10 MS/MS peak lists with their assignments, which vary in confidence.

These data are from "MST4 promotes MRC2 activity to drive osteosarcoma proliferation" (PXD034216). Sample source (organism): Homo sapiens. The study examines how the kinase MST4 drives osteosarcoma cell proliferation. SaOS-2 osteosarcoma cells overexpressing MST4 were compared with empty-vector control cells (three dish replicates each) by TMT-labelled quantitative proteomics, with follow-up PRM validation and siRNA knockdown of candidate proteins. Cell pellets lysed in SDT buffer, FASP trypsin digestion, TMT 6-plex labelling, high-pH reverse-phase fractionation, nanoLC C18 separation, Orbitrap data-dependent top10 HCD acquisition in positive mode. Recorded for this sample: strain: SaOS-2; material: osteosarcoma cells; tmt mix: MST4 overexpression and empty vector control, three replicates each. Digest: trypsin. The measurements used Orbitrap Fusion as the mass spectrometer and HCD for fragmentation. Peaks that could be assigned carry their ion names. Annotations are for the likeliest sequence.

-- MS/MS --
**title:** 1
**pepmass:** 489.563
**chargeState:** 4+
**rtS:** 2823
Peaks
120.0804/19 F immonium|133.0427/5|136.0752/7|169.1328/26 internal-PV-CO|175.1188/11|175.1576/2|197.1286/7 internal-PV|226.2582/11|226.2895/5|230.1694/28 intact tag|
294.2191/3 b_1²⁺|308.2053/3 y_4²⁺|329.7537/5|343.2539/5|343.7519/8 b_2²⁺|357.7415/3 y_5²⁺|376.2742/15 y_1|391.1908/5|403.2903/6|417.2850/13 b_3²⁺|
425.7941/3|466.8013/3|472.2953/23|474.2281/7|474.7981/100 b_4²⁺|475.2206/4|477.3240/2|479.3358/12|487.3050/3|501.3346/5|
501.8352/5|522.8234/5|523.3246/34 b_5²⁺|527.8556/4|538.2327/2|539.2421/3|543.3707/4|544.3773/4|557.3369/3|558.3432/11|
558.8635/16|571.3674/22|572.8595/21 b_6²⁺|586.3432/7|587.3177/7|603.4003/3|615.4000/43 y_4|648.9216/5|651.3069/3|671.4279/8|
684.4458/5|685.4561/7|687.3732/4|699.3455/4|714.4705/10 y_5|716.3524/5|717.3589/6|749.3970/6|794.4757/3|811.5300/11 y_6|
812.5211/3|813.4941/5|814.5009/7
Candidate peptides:
  (+229.16)-K(+229.16)VFDPVPVGVT(-18.01)K(+229.16) (tentative, 60%)

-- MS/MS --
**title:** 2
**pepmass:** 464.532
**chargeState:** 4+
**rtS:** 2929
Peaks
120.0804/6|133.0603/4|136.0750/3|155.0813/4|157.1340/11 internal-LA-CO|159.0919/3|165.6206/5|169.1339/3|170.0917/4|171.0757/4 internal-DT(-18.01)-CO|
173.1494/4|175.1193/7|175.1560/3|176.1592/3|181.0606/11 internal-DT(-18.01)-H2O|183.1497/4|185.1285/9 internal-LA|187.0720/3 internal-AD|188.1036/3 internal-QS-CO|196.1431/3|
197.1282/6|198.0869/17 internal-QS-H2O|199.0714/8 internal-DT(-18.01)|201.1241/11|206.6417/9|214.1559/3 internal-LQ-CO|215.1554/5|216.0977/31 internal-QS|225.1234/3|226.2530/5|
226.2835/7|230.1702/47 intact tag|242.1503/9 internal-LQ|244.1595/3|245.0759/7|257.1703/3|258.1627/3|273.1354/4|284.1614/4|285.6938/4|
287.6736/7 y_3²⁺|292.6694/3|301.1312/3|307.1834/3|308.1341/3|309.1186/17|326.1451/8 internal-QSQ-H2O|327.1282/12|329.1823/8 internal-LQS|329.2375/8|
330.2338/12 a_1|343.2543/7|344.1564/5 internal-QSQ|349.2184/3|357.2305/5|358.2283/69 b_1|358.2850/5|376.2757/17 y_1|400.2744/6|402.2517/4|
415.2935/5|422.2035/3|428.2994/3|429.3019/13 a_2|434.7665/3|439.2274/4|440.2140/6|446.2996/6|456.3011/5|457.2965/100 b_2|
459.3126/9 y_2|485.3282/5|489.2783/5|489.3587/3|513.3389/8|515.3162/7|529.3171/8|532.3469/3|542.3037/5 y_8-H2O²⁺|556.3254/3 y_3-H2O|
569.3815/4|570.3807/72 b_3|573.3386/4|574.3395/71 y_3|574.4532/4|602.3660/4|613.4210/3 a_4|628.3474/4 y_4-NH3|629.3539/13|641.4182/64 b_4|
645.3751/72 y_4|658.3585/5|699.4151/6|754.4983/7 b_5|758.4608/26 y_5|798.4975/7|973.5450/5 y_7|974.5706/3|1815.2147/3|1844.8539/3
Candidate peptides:
  (+229.16)-QVLALQSQLADT(-18.01)K(+229.16) (leaning, 80%)
  (+229.16)-QVLALQSQLAD(-18.01)TK(+229.16) (doubtful, 10%)
Protein match: Myosin-10 (MYH10, P35580)

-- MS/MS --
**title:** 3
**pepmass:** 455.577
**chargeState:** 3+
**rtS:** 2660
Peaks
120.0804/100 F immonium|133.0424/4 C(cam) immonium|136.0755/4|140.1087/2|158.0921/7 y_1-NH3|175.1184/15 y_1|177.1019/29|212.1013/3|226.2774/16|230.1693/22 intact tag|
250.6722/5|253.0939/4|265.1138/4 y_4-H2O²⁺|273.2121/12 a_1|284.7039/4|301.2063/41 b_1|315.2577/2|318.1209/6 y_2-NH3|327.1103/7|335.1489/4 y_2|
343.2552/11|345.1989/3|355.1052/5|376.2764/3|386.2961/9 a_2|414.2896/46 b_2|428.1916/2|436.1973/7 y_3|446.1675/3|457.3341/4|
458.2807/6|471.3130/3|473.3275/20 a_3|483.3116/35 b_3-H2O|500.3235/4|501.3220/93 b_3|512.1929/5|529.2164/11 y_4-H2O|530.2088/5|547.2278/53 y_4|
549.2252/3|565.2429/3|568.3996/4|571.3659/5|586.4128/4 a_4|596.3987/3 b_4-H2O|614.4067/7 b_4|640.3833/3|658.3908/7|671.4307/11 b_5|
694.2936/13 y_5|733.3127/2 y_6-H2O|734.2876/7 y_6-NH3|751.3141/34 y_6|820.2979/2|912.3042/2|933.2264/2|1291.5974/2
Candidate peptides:
  (+229.16)-ALSIGFE(-18.01)TC(+57.02)R (fairly confident, 85%)
  (+229.16)-ALSIGFET(-18.01)C(+57.02)R (doubtful, 5%)
Protein match: CD44 antigen (CD44, P16070)

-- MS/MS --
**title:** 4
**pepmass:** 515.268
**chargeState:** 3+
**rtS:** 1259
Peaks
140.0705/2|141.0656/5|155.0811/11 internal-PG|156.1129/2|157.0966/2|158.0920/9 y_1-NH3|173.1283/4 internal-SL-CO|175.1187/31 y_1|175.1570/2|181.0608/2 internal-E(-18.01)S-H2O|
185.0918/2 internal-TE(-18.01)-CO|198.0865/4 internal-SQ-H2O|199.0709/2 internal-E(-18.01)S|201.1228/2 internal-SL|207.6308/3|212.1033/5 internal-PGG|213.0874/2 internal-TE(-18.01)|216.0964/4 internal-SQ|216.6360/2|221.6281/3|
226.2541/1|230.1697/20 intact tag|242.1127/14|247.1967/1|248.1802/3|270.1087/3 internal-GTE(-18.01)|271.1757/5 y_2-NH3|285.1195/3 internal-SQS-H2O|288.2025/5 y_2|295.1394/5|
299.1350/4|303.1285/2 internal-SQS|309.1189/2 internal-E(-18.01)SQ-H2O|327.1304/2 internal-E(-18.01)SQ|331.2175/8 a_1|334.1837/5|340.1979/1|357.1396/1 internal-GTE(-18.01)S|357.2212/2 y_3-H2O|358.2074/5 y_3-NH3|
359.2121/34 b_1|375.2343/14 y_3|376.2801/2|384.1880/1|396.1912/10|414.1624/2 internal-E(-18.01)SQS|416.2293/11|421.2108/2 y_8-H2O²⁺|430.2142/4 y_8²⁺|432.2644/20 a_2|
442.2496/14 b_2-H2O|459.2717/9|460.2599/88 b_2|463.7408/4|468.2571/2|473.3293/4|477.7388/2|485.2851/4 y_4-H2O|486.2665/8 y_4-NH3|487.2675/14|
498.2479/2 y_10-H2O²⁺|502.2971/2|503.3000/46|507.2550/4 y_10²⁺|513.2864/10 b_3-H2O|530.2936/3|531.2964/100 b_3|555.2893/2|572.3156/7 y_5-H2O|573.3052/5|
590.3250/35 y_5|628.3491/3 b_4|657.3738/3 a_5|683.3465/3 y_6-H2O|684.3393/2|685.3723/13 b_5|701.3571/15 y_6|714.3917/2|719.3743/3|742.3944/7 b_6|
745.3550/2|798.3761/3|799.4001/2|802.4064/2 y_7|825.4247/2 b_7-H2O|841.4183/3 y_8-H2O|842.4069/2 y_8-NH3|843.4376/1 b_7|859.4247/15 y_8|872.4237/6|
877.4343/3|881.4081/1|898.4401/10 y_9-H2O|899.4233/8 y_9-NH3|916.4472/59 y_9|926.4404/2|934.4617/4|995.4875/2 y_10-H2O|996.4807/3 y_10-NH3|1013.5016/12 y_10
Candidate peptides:
  (+229.16)-ETAPGGTE(-18.01)SQSLR (fairly confident, 85%)
Protein match: Rho GTPase-activating protein 18 (ARHGAP18, Q8N392)

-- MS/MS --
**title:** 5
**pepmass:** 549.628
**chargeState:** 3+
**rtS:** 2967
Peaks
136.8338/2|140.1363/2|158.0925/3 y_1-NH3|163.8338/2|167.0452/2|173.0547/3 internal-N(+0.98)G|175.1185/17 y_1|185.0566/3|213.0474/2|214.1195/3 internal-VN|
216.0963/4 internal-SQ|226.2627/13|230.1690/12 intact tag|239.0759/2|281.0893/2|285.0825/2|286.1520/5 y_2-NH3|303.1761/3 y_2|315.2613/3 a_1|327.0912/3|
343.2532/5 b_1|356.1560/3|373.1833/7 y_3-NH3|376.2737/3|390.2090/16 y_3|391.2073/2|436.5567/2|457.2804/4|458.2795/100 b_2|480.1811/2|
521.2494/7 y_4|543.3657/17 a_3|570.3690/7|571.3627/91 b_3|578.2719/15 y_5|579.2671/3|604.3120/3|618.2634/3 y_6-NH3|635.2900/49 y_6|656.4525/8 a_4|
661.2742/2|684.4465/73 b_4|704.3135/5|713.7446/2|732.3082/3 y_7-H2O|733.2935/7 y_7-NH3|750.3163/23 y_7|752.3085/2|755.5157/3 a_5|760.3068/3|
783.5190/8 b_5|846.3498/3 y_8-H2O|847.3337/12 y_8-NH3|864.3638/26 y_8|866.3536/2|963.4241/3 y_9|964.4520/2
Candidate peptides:
  (+229.16)-IDILVNN(+0.98)GGMSQR (confident, 99%)
Protein match: Dehydrogenase/reductase SDR family member 7 (DHRS7, Q9Y394)

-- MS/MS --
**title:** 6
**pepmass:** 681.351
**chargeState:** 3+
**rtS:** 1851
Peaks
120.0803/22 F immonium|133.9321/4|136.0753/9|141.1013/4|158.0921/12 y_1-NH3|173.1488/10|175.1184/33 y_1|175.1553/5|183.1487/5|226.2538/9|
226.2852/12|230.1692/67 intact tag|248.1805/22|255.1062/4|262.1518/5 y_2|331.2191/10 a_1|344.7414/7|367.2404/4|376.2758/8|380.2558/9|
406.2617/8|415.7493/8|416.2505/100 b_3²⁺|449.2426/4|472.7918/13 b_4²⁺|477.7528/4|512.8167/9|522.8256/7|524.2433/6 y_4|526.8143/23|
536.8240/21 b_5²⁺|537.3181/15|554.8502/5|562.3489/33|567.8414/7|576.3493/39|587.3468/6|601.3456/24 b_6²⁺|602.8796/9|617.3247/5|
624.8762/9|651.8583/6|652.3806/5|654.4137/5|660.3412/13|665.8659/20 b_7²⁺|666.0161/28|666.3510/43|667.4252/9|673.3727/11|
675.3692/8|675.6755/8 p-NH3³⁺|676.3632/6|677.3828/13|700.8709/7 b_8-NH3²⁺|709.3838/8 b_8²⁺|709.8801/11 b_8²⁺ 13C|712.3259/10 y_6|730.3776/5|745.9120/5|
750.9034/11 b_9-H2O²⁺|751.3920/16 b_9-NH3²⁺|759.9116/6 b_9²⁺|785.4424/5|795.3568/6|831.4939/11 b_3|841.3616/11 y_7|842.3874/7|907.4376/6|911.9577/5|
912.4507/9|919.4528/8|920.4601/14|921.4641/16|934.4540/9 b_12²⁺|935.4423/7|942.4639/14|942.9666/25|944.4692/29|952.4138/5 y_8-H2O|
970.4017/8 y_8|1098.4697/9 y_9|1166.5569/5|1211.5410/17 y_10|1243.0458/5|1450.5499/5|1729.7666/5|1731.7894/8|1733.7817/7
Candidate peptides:
  (+229.16)-EK(+229.16)DIQEESTFS(+27.99)SR (leaning, 75%)
  (+229.16)-EK(+229.16)DIQEESTFSS(+27.99)R (doubtful, 10%)
Protein match: Leucine-rich PPR motif-containing protein, mitochondrial (LRPPRC, P42704)

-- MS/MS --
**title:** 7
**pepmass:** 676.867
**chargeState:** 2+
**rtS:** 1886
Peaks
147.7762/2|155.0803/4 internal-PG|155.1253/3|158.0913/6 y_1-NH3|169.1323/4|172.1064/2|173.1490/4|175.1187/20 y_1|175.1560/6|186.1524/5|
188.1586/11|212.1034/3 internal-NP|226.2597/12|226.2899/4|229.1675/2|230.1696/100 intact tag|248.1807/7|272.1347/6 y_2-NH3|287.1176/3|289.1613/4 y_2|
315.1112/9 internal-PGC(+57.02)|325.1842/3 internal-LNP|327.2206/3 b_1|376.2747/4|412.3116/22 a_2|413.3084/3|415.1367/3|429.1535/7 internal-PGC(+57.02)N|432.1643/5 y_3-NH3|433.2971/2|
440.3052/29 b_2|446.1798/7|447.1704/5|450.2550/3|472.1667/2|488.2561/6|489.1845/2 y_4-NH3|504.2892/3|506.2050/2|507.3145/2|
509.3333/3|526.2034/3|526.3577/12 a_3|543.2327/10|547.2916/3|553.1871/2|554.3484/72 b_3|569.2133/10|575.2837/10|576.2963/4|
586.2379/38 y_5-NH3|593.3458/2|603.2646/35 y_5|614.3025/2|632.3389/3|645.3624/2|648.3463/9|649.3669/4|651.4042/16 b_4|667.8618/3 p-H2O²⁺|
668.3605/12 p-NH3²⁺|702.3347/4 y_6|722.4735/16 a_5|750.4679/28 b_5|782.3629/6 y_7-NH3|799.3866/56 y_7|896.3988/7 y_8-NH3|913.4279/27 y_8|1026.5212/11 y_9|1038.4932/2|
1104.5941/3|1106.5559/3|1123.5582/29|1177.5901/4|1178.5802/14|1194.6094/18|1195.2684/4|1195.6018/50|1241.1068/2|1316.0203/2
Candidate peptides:
  (+229.16)-PLNPVPGC(+57.02)NR (confident, 99%)
Protein match: Cation-independent mannose-6-phosphate receptor (IGF2R, P11717)

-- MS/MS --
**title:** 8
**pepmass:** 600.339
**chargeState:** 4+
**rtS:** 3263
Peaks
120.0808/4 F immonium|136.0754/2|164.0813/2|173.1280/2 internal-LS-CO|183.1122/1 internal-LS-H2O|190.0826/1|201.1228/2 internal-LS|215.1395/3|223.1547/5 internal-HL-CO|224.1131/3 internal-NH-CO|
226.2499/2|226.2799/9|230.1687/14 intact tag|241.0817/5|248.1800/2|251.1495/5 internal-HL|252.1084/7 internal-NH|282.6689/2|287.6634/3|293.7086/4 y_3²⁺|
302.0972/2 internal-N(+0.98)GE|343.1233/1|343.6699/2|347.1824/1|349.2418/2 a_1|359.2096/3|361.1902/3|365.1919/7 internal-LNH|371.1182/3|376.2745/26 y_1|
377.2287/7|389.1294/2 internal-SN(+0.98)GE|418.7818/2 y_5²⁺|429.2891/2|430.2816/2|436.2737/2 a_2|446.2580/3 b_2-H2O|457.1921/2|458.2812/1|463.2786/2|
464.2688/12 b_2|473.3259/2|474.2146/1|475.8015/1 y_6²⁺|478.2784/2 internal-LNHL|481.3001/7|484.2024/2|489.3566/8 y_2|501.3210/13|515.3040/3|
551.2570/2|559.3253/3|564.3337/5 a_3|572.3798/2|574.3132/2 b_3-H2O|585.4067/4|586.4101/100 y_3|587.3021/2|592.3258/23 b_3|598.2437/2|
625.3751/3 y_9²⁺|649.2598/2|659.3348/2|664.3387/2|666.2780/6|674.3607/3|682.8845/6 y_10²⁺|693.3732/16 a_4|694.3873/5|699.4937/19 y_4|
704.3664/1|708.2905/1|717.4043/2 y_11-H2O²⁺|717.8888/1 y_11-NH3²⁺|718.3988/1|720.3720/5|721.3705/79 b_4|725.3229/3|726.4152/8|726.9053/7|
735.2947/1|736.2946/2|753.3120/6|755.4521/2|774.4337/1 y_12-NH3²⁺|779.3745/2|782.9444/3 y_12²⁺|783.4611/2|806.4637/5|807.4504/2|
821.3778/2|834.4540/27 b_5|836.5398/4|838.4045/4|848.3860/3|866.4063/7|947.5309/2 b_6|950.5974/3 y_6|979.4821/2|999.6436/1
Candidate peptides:
  (+229.16)-FSQELLSN(+0.98)GELNHLPLK(+229.16) (confident, 98%)
Protein match: Nucleolar transcription factor 1 (UBTF, P17480)

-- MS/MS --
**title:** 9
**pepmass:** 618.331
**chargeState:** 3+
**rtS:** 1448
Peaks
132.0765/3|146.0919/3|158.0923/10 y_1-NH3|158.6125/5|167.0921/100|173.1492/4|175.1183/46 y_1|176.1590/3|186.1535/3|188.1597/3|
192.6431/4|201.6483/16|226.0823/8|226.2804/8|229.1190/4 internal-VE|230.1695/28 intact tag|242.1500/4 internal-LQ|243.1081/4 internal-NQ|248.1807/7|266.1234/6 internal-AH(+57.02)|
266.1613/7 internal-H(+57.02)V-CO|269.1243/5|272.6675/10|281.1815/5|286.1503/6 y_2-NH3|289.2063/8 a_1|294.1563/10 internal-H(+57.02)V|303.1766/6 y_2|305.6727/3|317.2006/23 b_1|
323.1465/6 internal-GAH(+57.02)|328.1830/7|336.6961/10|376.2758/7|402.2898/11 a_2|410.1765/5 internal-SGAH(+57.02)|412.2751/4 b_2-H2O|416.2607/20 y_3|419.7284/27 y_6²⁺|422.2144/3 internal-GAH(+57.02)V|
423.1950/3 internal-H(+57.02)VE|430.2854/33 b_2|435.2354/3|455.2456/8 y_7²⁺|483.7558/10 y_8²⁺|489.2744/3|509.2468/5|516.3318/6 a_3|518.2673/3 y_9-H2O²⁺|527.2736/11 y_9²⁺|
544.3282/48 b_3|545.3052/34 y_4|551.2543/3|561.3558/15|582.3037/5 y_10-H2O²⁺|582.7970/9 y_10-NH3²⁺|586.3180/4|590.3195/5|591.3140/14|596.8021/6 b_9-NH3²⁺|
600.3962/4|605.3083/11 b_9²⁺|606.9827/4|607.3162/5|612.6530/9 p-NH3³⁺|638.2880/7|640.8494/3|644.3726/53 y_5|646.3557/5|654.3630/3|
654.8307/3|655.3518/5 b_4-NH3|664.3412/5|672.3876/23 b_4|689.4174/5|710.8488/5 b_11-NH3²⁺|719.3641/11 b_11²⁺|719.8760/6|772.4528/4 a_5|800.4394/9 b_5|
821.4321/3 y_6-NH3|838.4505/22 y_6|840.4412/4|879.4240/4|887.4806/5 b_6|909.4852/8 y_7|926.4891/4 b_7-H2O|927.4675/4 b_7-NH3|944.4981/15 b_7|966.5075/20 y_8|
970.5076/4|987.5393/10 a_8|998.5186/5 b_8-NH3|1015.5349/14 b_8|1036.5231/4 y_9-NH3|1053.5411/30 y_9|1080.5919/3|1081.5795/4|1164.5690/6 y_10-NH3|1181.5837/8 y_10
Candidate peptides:
  (+229.16)-SINQQSGAH(+57.02)VELQR (fairly confident, 90%)
Protein match: Far upstream element-binding protein 3 (FUBP3, Q96I24)

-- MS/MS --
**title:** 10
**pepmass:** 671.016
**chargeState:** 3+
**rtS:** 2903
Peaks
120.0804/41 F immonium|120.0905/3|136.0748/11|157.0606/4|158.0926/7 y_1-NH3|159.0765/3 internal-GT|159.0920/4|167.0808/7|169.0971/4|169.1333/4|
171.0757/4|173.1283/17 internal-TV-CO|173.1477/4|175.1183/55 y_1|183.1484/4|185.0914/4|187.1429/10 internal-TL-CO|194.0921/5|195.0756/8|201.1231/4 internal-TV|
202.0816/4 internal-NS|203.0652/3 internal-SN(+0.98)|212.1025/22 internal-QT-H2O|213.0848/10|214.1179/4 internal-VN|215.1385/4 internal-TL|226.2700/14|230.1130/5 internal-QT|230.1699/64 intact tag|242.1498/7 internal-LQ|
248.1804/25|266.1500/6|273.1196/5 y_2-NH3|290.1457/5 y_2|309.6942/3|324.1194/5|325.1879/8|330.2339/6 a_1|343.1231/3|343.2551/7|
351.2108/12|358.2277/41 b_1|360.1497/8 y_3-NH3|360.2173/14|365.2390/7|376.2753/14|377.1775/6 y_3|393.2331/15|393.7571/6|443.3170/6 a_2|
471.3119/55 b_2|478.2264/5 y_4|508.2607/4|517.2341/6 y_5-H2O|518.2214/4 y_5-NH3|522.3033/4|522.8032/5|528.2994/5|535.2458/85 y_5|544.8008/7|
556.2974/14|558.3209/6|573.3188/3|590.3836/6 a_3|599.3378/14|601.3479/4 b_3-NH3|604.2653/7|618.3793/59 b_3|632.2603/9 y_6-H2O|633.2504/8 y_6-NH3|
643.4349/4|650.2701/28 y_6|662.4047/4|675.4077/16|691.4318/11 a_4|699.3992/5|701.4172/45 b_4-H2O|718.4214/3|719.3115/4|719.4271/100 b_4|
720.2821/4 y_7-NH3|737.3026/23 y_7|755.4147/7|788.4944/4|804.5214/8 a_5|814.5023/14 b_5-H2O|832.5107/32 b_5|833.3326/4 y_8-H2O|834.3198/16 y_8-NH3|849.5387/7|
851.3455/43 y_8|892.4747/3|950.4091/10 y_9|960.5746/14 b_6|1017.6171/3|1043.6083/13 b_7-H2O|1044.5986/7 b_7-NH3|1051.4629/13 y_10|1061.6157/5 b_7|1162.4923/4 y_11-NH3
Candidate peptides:
  (+229.16)-QLFTLQTVNSN(+0.98)GTSDR (confident, 99%)
Protein match: Ubiquitin carboxyl-terminal hydrolase 11 (USP11, P51784)